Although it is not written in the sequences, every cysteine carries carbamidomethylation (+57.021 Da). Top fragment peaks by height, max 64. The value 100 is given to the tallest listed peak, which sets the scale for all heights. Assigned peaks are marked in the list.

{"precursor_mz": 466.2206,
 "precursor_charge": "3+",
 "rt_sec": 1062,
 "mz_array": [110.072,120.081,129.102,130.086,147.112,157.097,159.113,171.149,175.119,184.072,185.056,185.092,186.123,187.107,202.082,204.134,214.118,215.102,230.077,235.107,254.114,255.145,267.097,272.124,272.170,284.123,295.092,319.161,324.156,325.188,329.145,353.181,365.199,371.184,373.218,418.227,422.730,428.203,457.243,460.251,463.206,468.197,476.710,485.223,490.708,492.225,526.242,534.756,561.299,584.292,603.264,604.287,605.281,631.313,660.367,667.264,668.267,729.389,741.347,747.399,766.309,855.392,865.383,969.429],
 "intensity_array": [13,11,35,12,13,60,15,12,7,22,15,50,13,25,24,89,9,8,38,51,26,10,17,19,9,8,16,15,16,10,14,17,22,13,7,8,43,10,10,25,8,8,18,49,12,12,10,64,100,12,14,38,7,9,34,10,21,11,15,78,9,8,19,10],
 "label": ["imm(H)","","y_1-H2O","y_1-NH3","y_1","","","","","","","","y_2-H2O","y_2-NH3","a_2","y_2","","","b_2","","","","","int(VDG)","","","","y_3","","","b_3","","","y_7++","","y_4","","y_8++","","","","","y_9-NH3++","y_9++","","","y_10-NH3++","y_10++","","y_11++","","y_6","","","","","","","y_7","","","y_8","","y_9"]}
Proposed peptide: NDVVNNHGEVDGK (99%)
Monoisotopic mass: 1395.6379 Da; Error: +1.5 ppm; Precursor neutral mass: 1395.640 Da; Order not shown by the fragments: N1-D2, G8-E9

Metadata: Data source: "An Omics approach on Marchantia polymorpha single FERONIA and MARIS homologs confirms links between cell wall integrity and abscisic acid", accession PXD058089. Derived from Marchantia polymorpha. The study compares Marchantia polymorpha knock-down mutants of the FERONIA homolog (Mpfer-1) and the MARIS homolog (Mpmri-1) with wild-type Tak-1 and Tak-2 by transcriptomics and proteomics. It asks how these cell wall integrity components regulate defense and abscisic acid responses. Proteins were digested with trypsin. For these measurements the instrument was Q Exactive Plus and fragmentation was done by HCD.